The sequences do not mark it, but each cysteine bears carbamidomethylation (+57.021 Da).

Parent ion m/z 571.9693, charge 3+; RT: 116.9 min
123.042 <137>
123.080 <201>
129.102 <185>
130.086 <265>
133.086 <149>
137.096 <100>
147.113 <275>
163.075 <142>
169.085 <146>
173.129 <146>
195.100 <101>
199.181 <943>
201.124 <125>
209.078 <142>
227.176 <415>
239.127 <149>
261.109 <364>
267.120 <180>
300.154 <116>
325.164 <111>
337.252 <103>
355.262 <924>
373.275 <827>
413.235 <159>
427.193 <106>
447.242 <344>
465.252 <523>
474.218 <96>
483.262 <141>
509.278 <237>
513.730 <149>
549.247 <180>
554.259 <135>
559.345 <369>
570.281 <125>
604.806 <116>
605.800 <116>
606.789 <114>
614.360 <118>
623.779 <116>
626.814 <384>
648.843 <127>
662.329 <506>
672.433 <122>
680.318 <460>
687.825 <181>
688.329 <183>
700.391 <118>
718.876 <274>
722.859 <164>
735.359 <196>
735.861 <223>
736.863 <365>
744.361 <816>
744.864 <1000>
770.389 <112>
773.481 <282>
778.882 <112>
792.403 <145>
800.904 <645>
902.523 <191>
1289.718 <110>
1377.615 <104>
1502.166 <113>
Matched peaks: -
Best match: no reliable match
Measured neutral mass: 1712.886 Da

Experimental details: Sample organism: Mus musculus. Conditions of this sample: material: retina; genotype: wild type; health: healthy; time: postnatal day 38; setting: dark rearing to postnatal day 28, then cyclic light rearing for 9 days; sex: male. The protease used was trypsin. Instrument: Q Exactive (fragmentation by HCD).